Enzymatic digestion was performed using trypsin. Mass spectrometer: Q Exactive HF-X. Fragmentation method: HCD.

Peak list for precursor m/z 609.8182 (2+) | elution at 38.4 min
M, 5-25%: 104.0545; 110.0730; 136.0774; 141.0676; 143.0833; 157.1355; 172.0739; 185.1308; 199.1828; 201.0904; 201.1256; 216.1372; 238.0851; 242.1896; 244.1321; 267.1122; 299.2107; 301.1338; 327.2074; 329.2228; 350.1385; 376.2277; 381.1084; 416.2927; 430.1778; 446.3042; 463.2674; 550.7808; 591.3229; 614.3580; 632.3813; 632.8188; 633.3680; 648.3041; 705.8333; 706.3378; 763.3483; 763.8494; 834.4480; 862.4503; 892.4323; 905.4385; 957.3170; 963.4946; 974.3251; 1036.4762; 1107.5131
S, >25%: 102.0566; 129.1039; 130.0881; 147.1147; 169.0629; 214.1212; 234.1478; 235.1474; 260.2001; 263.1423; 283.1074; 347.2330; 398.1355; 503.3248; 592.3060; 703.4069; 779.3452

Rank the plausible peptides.
AAALLMSENGGGK (confident, 99%)

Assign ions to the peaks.
147.1147,y1
129.1039,y1-H2O
102.0566,E immonium
130.0881,y1-NH3
779.3452,y8
214.1212,b3
892.4323,y9
648.3041,y7
104.0545,M immonium
143.0833,b2
327.2074,b4
244.1321,y3-NH3
299.2107,a4

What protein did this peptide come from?
SDR family oxidoreductase (KII88_05950, A0AB35FZU9, Leuconostoc gelidum), residues 133 to 145 (shared; other genes: 1).

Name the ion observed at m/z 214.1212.
That's b3 at m/z 214.1212, in other words the first 3 residues (AAA), charge 1+.

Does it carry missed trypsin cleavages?
No site was missed.